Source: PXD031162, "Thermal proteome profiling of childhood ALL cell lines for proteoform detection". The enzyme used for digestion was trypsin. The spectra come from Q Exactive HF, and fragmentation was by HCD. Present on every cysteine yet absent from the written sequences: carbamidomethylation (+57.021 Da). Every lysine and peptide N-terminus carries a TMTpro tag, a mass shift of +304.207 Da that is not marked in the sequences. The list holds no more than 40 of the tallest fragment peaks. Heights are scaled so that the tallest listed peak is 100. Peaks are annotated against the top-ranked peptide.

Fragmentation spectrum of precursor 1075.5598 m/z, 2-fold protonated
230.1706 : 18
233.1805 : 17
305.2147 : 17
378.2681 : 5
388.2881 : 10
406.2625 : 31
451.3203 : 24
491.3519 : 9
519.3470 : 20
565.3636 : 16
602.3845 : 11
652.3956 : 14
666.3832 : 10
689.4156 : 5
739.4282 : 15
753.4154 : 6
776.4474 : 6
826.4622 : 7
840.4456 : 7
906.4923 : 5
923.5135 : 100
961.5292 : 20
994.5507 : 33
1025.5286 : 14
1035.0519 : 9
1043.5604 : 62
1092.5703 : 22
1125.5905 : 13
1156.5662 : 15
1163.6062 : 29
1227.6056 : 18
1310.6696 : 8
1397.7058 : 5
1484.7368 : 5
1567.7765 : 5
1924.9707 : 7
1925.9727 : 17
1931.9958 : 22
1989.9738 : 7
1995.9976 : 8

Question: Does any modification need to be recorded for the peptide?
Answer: Yes, this peptide carries oxidation on M3.

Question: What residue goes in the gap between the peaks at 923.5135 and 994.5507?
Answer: The match is alanine (A): gap 71.0372, residue mass 71.0371.

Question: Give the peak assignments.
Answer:
y1	451.3203
y2	565.3636
y3	652.3956
y4	739.4282
y5	826.4622
y6	923.5135
y7	994.5507
y8	1125.5905
y10	1310.6696
y11	1397.7058
y12	1484.7368
b1	406.2625
b2	519.3470
b3	666.3832
b4	753.4154
b5	840.4456
b7	1025.5286
b8	1156.5662
b9	1227.6056
y6-NH3	906.4923
y13-CH4SO	1567.7765
b3-CH4SO	602.3845
b4-CH4SO	689.4156
b5-CH4SO	776.4474
b7-CH4SO	961.5292
b8-CH4SO	1092.5703
b9-CH4SO	1163.6062
a1	378.2681
a2	491.3519
parent-CH4SO^2+	1043.5604
tag ion	305.2147

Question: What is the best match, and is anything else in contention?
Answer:
* TLM[Oxidation]SSGQMAPSSSNK, probability 0.99

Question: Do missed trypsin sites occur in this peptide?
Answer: No, none.